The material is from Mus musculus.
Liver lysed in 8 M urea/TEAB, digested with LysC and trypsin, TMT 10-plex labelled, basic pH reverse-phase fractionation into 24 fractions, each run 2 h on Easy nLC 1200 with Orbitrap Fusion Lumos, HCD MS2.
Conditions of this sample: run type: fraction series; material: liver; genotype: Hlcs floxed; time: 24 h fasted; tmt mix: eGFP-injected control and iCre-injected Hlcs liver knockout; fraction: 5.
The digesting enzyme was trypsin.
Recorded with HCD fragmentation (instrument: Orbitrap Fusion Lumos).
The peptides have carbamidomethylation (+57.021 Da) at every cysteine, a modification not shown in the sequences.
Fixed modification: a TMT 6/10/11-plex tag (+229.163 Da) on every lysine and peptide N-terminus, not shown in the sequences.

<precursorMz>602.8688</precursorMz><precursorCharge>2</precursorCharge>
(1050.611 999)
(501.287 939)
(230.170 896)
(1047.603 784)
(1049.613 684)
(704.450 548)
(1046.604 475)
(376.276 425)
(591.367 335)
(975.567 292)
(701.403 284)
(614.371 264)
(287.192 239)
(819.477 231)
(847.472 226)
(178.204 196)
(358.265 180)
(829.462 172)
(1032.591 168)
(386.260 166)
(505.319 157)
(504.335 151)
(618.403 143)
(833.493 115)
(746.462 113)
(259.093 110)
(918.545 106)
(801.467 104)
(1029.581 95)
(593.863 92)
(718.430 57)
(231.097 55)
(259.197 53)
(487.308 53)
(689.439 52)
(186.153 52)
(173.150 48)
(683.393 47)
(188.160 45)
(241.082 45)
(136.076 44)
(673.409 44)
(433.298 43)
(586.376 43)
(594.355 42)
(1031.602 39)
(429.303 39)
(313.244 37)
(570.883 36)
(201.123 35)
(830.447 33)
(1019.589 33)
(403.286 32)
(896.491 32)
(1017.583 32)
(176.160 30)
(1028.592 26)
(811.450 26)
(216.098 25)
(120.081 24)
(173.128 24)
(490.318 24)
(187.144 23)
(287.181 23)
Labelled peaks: [(173.128, "int LS-CO"), (201.123, "int LS"), (216.098, "int SQ"), (230.170, "tag ion"), (259.197, "a1"), (287.192, "b1"), (358.265, "a2"), (376.276, "y1"), (386.260, "b2"), (487.308, "y2-NH3"), (501.287, "b3"), (504.335, "y2"), (586.376, "a4"), (591.367, "y3"), (593.863, "p-H2O++"), (594.355, "p-NH3++"), (614.371, "b4"), (673.409, "a5"), (683.393, "b5-H2O"), (701.403, "b5"), (704.450, "y4"), (801.467, "y5-H2O"), (811.450, "b6-H2O"), (819.477, "y5"), (829.462, "b6"), (918.545, "y6")]
Assignment: GVDLSQK
Estimated probability: 99%
Chemical formula: C47[13C]8H95N11[15N]2O16 | Monoisotopic mass: 1203.7229 Da | Precursor error: +0.1 ppm | Matched intensity: 50% | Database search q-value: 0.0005 | Neutral mass: 1203.723 Da | Order not shown by the fragments: none